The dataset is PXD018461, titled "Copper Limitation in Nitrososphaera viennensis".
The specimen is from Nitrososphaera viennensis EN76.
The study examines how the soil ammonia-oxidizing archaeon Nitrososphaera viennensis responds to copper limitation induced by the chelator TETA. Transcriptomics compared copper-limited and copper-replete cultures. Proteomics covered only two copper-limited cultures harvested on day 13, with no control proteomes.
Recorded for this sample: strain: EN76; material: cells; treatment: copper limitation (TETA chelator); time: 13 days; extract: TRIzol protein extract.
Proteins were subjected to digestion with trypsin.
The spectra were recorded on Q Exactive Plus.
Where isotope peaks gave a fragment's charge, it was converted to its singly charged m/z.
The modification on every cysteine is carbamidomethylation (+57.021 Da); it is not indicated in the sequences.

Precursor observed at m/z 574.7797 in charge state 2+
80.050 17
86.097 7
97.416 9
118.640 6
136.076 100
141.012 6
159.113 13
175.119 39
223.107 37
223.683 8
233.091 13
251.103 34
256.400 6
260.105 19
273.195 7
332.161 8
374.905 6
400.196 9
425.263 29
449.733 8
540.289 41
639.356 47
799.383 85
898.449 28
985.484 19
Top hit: YSVCVDLHR (very strong, 99%)
Chemical formula: C49H77N15O15S
Calculated mass: 1147.5444 Da
Intensity explained: 87%
Cleavages seen: 7 of 8
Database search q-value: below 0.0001
Source protein: Putative CRISPR-associated protein Cas7 (cas7-2, A0A060HTS9)
Precursor neutral mass: 1147.545 Da
Stretches of unproven order: L7-H8
Fragment annotation: {"y1": 175.119, "y3": 425.263, "y4": 540.289, "y5": 639.356, "y6": 799.383, "y6^2": 400.196, "y7": 898.449, "y7^2": 449.733, "y8": 985.484, "b2": 251.103, "b2-H2O": 233.091, "b3-H2O": 332.161, "a2": 223.107, "internal-VC": 260.105, "imm(L/I)": 86.097, "imm(Y)": 136.076}